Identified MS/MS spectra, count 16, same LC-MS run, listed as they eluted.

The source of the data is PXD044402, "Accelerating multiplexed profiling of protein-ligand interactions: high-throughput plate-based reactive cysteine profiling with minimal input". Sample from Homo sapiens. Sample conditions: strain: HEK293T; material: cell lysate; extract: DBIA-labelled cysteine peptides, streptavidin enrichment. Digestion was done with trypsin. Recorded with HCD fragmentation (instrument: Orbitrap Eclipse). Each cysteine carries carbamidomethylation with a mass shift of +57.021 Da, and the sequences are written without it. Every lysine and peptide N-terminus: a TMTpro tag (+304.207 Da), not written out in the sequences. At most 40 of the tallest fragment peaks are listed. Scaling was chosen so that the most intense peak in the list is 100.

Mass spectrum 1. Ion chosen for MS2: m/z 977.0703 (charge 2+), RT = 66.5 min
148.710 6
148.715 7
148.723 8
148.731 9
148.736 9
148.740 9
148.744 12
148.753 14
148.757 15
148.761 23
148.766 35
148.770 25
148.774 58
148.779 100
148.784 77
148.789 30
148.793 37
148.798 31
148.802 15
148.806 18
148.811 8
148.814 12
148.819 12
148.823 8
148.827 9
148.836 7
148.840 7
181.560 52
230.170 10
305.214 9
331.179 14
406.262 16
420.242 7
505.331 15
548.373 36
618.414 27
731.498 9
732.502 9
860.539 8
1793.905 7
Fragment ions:
mz,ion
305.214,tag ion
406.262,b1
505.331,b2
548.373,y2
618.414,b3
731.498,b4
860.539,b5
Peptide: TVIIEQSWGSPK
Match confidence: 90%
Formula: C77[13C]14H147N17[15N]4O25

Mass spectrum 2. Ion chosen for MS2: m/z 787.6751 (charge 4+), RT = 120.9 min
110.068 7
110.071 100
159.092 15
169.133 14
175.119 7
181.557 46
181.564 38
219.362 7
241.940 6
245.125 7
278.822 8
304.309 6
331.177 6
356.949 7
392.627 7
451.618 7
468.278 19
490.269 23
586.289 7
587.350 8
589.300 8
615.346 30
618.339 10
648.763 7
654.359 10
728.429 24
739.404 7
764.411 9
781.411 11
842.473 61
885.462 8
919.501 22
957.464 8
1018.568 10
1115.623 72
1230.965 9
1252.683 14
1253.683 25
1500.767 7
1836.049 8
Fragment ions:
mz,ion
110.071,imm H
159.092,imm W
175.119,y1
245.125,y2-NH3
468.278,b1
490.269,b5++
587.350,a2
615.346,b2
654.359,b8++
728.429,b3
842.473,b4
919.501,y8
1018.568,y9
1115.623,y10
1252.683,y11
Peptide: YFINHVTQTTSWIHPVMSVLNLSR
Match confidence: 90%
Formula: C138[13C]7H224N36[15N]2O38S

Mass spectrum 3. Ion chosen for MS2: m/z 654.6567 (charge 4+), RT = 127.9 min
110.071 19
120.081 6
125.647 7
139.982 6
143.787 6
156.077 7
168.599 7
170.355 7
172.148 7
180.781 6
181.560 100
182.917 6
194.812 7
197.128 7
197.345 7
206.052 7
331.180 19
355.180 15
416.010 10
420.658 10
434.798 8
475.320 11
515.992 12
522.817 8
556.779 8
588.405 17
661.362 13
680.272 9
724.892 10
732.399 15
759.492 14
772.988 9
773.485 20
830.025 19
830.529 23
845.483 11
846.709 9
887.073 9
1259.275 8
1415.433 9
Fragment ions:
mz,ion
110.071,imm H
475.320,b2
588.405,b3
661.362,y7
732.399,y8
772.988,b12++
845.483,y9
Peptide: VALHALTRPPALLLLAAASSGLR
Match confidence: 90%
Formula: C113[13C]7H208N32[15N]2O30

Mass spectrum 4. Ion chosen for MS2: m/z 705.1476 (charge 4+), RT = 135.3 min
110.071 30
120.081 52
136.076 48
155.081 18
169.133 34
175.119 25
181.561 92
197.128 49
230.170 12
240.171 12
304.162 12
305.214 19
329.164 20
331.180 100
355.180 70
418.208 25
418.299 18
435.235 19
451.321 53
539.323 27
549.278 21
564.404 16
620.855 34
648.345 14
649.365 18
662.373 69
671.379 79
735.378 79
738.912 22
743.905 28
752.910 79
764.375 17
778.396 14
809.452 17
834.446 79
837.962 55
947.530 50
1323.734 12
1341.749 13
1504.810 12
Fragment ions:
mz,ion
120.081,imm F
136.076,imm Y
155.081,int(GP)
169.133,int(PV-CO)
175.119,y1
197.128,int(PV)
305.214,tag ion
418.208,y3-NH3
435.235,y3
539.323,b6++
549.278,y4
620.855,b7++
648.345,y5
662.373,b8-H2O++
671.379,b8++
735.378,y6
738.912,y13++
743.905,b9-H2O++
752.910,b9++
809.452,b10++
834.446,y7
837.962,b11++
947.530,y8
1323.734,b8-H2O
1341.749,b8
1504.810,b9
Peptide: FRENLIYTYIGPVLVSVNPYR
Match confidence: 99%
Formula: C127[13C]7H206N30[15N]2O34

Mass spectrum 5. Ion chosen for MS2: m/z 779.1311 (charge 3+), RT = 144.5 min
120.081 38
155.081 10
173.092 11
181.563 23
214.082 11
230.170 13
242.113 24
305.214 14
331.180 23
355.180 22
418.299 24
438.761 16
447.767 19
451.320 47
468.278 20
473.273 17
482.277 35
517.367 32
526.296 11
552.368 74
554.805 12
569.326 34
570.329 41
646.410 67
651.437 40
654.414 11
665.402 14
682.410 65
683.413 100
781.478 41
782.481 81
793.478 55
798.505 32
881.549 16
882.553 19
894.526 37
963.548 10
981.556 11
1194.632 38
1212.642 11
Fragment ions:
mz,ion
120.081,imm F
305.214,tag ion
418.299,b1
451.320,y1
517.367,b2
552.368,y2
646.410,b3
651.437,y3
781.478,y4-NH3
793.478,b4
798.505,y4
894.526,b5
963.548,b6-H2O
981.556,b6
1194.632,b9-H2O
1212.642,b9
Peptide: LVEFTSSGSVLLFVTK
Match confidence: 99%
Formula: C97[13C]14H181N19[15N]4O30

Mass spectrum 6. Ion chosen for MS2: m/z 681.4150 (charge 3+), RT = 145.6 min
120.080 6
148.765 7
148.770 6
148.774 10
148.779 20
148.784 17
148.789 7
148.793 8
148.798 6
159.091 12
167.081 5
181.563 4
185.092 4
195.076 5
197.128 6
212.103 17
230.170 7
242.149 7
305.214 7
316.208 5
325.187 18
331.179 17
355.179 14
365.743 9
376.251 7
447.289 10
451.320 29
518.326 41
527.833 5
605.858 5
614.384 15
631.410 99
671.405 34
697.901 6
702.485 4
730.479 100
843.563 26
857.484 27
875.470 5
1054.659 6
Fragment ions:
mz,ion
159.091,imm W
242.149,int(LQ)
305.214,tag ion
376.251,b1
447.289,b2
451.320,y1
518.326,b3
614.384,y2
631.410,b4
671.405,y3
697.901,y9-NH3++
702.485,a5
730.479,b5
843.563,b6
857.484,y4
1054.659,b8-H2O
Peptide: AAALVLQTIWGYK
Match confidence: 99%
Formula: C85[13C]14H158N18[15N]4O23

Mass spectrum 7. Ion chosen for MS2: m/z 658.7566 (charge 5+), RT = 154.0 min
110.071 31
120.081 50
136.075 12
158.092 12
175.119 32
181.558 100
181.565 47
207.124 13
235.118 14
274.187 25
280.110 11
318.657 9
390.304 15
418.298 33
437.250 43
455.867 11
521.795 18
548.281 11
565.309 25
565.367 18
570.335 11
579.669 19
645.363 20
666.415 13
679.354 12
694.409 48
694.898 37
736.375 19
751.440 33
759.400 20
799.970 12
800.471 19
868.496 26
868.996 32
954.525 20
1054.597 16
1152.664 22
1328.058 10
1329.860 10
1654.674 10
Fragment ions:
mz,ion
110.071,imm H
120.081,imm F
136.075,imm Y
158.092,y1-NH3
175.119,y1
207.124,int(PH-CO)
235.118,int(PH)
274.187,y2
390.304,a1
418.298,b1
437.250,y3
548.281,y4-NH3
565.309,y4
565.367,b2
645.363,b8++
666.415,a3
679.354,y5
694.409,b3
694.898,b9++
736.375,y6
751.440,b10++
799.970,b11++
800.471,b11++ M+1
868.496,b12++
868.996,b12++ M+1
954.525,b5
1152.664,b7
Peptide: LFEPYVVHVLPHLLLCFGDGNQYVR
Match confidence: 99%
Formula: C149[13C]7H234N36[15N]2O38S

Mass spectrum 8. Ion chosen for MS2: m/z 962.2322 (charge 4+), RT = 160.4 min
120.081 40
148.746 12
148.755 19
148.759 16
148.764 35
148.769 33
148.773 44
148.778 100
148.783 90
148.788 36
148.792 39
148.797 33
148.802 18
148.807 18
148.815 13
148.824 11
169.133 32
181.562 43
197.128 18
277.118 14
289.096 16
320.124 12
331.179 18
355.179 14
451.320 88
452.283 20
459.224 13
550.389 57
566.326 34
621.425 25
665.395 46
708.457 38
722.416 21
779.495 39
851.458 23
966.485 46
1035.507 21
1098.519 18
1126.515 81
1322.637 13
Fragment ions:
mz,ion
120.081,imm F
169.133,int(PV-CO)
197.128,int(PV)
277.118,int(FE)
289.096,int(CQ)
320.124,int(FDG)
451.320,y1
452.283,b1
459.224,int(PVFD)
550.389,y2
566.326,b2
621.425,y3
665.395,b3
708.457,y4
722.416,b4
779.495,y5
851.458,b5
966.485,b6
1098.519,a7
1126.515,b7
1322.637,b9
Peptide: FNVGEDCPVFDGLFEFCQLSTGGSVASAVK
Match confidence: 90%
Formula: C159[13C]14H263N37[15N]4O53S2

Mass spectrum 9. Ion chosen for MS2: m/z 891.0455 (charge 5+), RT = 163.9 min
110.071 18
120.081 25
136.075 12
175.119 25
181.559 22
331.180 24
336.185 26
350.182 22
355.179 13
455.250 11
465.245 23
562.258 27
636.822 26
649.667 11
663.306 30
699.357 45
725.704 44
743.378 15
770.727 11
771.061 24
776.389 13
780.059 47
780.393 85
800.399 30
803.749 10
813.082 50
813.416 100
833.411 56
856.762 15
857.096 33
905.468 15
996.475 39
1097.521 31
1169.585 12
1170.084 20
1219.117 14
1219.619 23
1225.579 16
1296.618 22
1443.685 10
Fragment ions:
mz,ion
110.071,imm H
120.081,imm F
136.075,imm Y
175.119,y1
350.182,b3++
455.250,b5++
465.245,b1
562.258,y5
636.822,b8++
649.667,b14+++
663.306,y6
699.357,b3
725.704,b16+++
743.378,b10++
776.389,y7
780.059,b17+++
780.393,b17+++ M+1
800.399,b11++
813.082,b18+++
813.416,b18+++ M+1
833.411,y8
856.762,b19+++
857.096,b19+++ M+1
905.468,b13++
996.475,y9
1097.521,y10
1169.585,b17++
1170.084,b17++ M+1
1219.117,b18++
1219.619,b18++ M+1
1225.579,y11
1296.618,y12
1443.685,y13
Peptide: CPHPLTFDVNNPLHLDYVMAAANLFAQTYGLTGSQDR
Match confidence: 99%
Formula: C192[13C]7H301N51[15N]2O59S2

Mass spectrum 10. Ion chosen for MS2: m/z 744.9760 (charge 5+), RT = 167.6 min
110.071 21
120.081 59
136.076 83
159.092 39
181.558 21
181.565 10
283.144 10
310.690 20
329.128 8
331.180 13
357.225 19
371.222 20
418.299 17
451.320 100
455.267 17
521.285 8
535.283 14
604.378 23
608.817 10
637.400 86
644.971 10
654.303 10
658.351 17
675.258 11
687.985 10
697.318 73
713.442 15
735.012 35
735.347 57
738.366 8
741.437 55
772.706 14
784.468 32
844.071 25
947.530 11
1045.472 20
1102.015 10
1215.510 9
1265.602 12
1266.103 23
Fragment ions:
mz,ion
110.071,imm H
120.081,imm F
136.076,imm Y
159.092,imm W
310.690,y2-NH3++
329.128,int(PAC)
371.222,b3++
418.299,b1
451.320,y1
455.267,b5++
535.283,b6++
604.378,b2
608.817,b7++
637.400,y2
654.303,b13+++
658.351,b8++
697.318,b14+++
713.442,a3
735.012,b15+++
735.347,b15+++ M+1
738.366,b9++
741.437,b3
772.706,b16+++
784.468,y3
844.071,b18+++
947.530,y4
1045.472,b14++
1102.015,b15++
1265.602,b18++
1266.103,b18++ M+1
Peptide: LWHPACFVCSTCHELLVDMIYFWK
Match confidence: 99%
Formula: C161[13C]14H256N36[15N]4O41S4

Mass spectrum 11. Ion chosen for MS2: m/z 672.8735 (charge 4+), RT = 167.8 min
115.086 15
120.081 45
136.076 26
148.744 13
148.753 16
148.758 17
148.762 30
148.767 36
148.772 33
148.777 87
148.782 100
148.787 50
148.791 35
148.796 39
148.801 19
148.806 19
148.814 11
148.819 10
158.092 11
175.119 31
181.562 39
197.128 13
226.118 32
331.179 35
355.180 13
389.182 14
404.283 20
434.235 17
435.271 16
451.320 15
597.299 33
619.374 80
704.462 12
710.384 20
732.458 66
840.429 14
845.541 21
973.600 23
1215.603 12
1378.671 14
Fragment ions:
mz,ion
120.081,imm F
136.076,imm Y
158.092,y1-NH3
175.119,y1
389.182,int(PQY)
404.283,b1
434.235,y4
597.299,y5
619.374,b3
704.462,a4
710.384,y6
732.458,b4
845.541,b5
973.600,b6
Peptide: VTNLLQLPQYFDLEIYTTGR
Match confidence: 90%
Formula: C118[13C]7H195N27[15N]2O36

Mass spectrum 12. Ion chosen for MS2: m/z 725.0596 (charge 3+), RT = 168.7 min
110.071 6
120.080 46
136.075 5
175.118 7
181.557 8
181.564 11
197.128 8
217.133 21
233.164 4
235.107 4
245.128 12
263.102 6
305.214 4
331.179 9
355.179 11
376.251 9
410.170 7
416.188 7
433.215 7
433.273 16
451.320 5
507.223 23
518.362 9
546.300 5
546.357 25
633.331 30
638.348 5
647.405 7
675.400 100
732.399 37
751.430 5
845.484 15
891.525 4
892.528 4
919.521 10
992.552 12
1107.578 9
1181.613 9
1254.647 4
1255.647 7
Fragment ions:
mz,ion
120.080,imm F
175.118,y1
235.107,int(FD-CO)
245.128,y2-NH3
263.102,int(FD)
305.214,tag ion
376.251,b1
410.170,int(FFD)
416.188,y4-NH3
433.215,y4
433.273,b2
507.223,int(PFFD)
518.362,a3
546.300,y5
546.357,b3
633.331,y6
647.405,a4
675.400,b4
732.399,y7
845.484,y8
891.525,a6
892.528,a6 M+1
919.521,b6
992.552,y9
1107.578,y10
1181.613,b8
1254.647,y11
Peptide: AGLEPFFDFIVSINGSR
Match confidence: 99%
Formula: C95[13C]7H154N22[15N]2O28

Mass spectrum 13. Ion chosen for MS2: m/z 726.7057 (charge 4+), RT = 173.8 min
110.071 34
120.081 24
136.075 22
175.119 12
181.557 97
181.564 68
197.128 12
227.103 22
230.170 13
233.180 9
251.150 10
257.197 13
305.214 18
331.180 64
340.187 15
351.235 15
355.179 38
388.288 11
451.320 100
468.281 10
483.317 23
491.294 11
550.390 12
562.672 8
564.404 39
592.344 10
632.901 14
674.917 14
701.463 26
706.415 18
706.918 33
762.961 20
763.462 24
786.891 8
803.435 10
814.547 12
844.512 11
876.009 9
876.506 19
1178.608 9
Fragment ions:
mz,ion
110.071,imm H
305.214,tag ion
340.187,int(LPE)
351.235,y3++
451.320,y1
483.317,b3++
564.404,y2
632.901,b5++
701.463,y3
706.415,b6++
762.961,b7++
763.462,b7++ M+1
814.547,y4
876.009,b9++
Peptide: KLDLWM[Oxidation]LPEILIIHLK
Match confidence: 99%
Formula: C120[13C]21H234N24[15N]6O31S

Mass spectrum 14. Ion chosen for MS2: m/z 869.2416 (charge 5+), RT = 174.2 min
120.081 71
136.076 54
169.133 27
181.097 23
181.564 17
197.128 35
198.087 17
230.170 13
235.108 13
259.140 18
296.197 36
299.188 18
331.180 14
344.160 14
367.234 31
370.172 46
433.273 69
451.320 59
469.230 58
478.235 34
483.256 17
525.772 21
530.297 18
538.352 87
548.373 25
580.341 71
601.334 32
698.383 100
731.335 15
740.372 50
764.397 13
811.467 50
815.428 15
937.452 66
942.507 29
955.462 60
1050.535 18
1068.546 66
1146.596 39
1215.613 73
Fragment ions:
mz,ion
120.081,imm F
136.076,imm Y
169.133,int(PV-CO)
197.128,int(PV)
235.108,int(AY)
296.197,int(PVV)
367.234,int(PVVA)
370.172,int(PSGQ)
433.273,b1
451.320,y1
483.256,int(PSGQI)
530.297,int(PVVAY)
538.352,y2
580.341,b2
601.334,int(PVVAYA)
698.383,y3
740.372,b3
811.467,y4
937.452,b5-H2O
942.507,y5
955.462,b5
1050.535,b6-H2O
1068.546,b6
1146.596,y7
1215.613,b7
Peptide: QFCQSLFPVVAYAYCTIPTYPSGQIGFMLCSK
Match confidence: 90%
Formula: C187[13C]14H303N41[15N]4O53S4

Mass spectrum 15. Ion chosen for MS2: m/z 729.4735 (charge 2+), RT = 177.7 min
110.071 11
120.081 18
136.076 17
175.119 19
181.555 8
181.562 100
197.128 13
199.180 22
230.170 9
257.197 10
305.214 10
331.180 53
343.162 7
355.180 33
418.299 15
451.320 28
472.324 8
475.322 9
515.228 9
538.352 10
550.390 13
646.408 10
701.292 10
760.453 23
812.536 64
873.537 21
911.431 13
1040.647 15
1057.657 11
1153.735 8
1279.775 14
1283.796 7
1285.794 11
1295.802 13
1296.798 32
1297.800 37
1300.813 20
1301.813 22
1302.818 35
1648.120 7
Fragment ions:
mz,ion
175.119,y1
305.214,tag ion
343.162,int(LDN)
418.299,b1
472.324,y4
646.408,b3
760.453,b4
812.536,y7
873.537,b5
1040.647,y9
1057.657,b7
Peptide: LLDNLLALIR
Match confidence: 99%
Formula: C61[13C]7H121N15[15N]2O17

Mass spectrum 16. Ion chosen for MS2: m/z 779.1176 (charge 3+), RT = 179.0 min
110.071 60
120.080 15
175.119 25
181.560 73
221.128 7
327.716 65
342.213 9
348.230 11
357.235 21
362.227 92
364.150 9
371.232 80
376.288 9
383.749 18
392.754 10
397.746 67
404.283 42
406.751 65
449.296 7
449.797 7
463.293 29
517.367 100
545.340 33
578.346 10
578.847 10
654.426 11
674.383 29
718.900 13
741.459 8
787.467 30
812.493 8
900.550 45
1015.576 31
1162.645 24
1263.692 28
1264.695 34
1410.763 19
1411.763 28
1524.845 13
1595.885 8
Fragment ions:
mz,ion
110.071,imm H
120.080,imm F
175.119,y1
327.716,b3++
342.213,y3-NH3
362.227,b4-H2O++
364.150,int(TFD)
371.232,b4++
376.288,a1
397.746,b5-H2O++
404.283,b1
406.751,b5++
463.293,b6++
517.367,b2
545.340,y5
578.346,b8-H2O++
578.847,b8-H2O++ M+1
654.426,b3
674.383,y6
741.459,b4
787.467,y7
812.493,b5
900.550,y8
1015.576,y9
1162.645,y10
1263.692,y11
1264.695,y11 M+1
1410.763,y12
1411.763,y12 M+1
Peptide: VLHSALFTFDLIESVLAR
Match confidence: 99%
Formula: C103[13C]7H176N24[15N]2O29